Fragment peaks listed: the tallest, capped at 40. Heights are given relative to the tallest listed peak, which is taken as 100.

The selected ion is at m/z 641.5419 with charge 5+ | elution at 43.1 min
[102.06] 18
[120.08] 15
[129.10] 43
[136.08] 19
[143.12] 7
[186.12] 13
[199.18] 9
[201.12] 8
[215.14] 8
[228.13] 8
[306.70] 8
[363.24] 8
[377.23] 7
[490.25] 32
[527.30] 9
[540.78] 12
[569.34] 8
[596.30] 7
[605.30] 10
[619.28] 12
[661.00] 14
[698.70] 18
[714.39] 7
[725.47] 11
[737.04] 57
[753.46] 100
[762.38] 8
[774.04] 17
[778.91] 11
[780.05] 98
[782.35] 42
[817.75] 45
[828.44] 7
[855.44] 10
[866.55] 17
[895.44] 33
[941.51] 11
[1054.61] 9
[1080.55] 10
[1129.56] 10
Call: IARDLALLEDLERTAGGSLEGKLYEPMSR
Assignment confidence: very strong, 99%
Other candidates: n/a
Molecular formula: C138H231N39O46S
Monoisotopic mass: 3202.6656 Da
Precursor mass error: +2.3 ppm
Explained intensity: 78%
Bonds covered: 15 of 28
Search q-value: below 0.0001
Observed mass: 3202.673 Da
Residues whose order the peaks leave open: I1-L5, E12-A15, G16-S18, G21-K22, P26-R29
Ions assigned:
[102.06] 18 [Imm-E]
[120.08] 15 [?]
[129.10] 43 [?]
[136.08] 19 [Imm-Y]
[143.12] 7 [?]
[186.12] 13 [internal GK]
[199.18] 9 [?]
[201.12] 8 [internal SL]
[215.14] 8 [?]
[228.13] 8 [?]
[306.70] 8 [?]
[363.24] 8 [?]
[377.23] 7 [b7^2+]
[490.25] 32 [y4]
[527.30] 9 [?]
[540.78] 12 [y9^2+]
[569.34] 8 [b5]
[596.30] 7 [y10-H2O^2+]
[605.30] 10 [y10^2+]
[619.28] 12 [y5]
[661.00] 14 [y18^3+]
[698.70] 18 [y19^3+]
[714.39] 7 [?]
[725.47] 11 [a7]
[737.04] 57 [y20^3+]
[753.46] 100 [b7]
[762.38] 8 [y14^2+]
[774.04] 17 [?]
[778.91] 11 [?]
[780.05] 98 [y21^3+]
[782.35] 42 [y6]
[817.75] 45 [y22^3+]
[828.44] 7 [?]
[855.44] 10 [y23^3+]
[866.55] 17 [b8]
[895.44] 33 [y7]
[941.51] 11 [b18^2+]
[1054.61] 9 [?]
[1080.55] 10 [y9]
[1129.56] 10 [?]

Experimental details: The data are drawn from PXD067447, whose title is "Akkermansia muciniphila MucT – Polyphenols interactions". Sample from Akkermansia muciniphila ATCC BAA-835. Recorded for this sample: strain: MucT (ATCC BAA-835); material: cells; medium: basal medium; treatment: vehicle control; time: 21 h. The protease used was trypsin. Tandem mass spectra were obtained on Orbitrap Exploris 480 by means of HCD fragmentation.